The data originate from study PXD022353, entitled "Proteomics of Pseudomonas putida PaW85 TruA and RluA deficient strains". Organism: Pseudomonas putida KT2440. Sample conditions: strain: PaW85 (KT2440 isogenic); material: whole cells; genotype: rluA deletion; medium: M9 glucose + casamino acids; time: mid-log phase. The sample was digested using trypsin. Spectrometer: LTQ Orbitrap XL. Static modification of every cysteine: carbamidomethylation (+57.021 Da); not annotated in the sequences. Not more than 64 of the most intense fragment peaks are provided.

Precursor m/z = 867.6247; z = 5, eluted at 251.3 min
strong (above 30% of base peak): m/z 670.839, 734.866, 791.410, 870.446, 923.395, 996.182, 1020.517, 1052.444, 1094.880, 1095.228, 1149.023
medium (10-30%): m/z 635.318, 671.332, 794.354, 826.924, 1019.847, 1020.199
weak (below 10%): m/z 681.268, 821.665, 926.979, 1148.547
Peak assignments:
- 635.32: y11^2
- 670.84: y12^2 +A
- 734.87: y13^2 +Q
- 791.41: y14^2 +L
- 826.92: y15^2 +A
- 870.45: y16^2 +S
- 926.98: y17^2 +L
- 996.18: y27^3
- 1019.85: y28^3 +A
- 1094.88: y30^3 +PQ
- 681.27: b6
- 794.35: b7 +L
- 923.40: b8 +E
- 1052.44: b9 +E
- 1148.55: b21^2
Top hit: AHGWDNLEEPQAPATEHLLDAWLSALQAANRPGVDEQQR, highly likely, 90%
PTMs: none
Calculated monoisotopic mass: 4333.0901 Da
Precursor error: -0.7 ppm
Intensity explained: 74%
Backbone bonds with an ion: 14 of 38
Source protein: Uncharacterized protein (PP_5521, A0A140FW75)
Residues: 42-80
Precursor neutral mass: 4333.087 Da